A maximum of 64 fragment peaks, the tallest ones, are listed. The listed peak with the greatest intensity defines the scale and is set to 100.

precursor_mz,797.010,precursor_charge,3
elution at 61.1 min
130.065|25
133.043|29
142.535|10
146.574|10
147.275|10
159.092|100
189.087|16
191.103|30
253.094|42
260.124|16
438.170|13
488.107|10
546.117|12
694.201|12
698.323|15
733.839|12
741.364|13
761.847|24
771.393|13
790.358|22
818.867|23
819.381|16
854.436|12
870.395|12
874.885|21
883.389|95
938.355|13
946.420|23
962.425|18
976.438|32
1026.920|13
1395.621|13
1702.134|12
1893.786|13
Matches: {"DHANKC[+57.0215]VHFGVEAGGGEWC[+57.0215]STA": "high, 90%"}
Chemical formula: C100H145N31O34S2
Theoretical neutral mass: 2388.0012 Da
Explained intensity: 64%
Backbone bonds with an ion: 9 of 21
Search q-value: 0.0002
Protein: Eukaryotic translation initiation factor 3 subunit A (LOC113502878, A0A7E5WI27)
Taxon: Trichoplusia ni
Precursor neutral mass: 2388.008 Da
Order not fixed by the main ion series: D1-H2, A3-N4, K5-H8, F9-G14, C19-S20, T21-A22
Interpreted peaks: 191.103 (y2), 253.094 (b2), 438.170 (b4), 962.425 (b8), 761.847 (b14++), 790.358 (b15++), 818.867 (b16++), 883.389 (b17++), 976.438 (b18++), 260.124 (y3-H2O), 874.885 (b17-NH3++), 189.087 (internal ST), 133.043 (immonium C(cam)), 159.092 (immonium W)

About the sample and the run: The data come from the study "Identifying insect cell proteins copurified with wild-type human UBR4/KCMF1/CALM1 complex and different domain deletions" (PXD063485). Organism(s): Trichoplusia ni. Conditions of this sample: strain: High Five cells; material: purified recombinant human UBR4/KCMF1/CALM1 complex with copurified insect proteins; extract: HisTrap affinity and size-exclusion purification. Proteins were subjected to digestion with Asp-N. The spectra come from Orbitrap Exploris 480, and fragmentation was by HCD.